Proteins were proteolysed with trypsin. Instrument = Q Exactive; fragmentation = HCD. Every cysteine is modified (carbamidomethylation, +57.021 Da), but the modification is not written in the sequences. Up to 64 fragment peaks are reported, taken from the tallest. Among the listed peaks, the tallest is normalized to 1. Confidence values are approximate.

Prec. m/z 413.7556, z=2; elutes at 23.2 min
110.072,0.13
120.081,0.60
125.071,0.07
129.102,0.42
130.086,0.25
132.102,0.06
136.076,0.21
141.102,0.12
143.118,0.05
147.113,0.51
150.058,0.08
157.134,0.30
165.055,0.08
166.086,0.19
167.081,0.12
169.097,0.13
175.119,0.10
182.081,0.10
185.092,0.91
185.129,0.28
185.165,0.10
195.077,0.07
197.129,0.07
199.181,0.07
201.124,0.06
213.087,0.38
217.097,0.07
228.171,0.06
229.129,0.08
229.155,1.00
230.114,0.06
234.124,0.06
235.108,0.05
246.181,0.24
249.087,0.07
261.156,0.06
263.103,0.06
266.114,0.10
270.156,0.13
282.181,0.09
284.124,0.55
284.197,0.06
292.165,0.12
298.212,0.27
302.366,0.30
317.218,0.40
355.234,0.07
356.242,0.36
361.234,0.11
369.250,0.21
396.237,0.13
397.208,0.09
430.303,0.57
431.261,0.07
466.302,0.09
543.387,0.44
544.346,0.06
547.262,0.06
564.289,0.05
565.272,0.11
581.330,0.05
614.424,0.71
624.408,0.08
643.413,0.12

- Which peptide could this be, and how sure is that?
  DPAIIAVK
Chance of being right: 0.99

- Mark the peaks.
  229.155: y2-17, 185.092: a2, 614.424: y6, 430.303: y4, 284.124: b3, 147.113: y1, 543.387: y5, 129.102: y1-18, 317.218: y3, 213.087: b2, 356.242: y7(2+), 157.134: int(AI-28), 185.129: int(AI), 298.212: int(AII), 130.086: y1-17, 246.181: y2, 369.250: int(AIIA), 169.097: int(PA), 141.102: int(PA-28), 266.114: b3-18, 282.181: int(PAI), 466.302: int(PAIIA), 397.208: b4, 195.077: b2-18, 284.197: int(IAV), 228.171: y2-18, 581.330: b6

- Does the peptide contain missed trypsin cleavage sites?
  Missed cleavages: none.

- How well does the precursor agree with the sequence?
  The computed m/z is 413.7553; the error is therefore +0.8 ppm.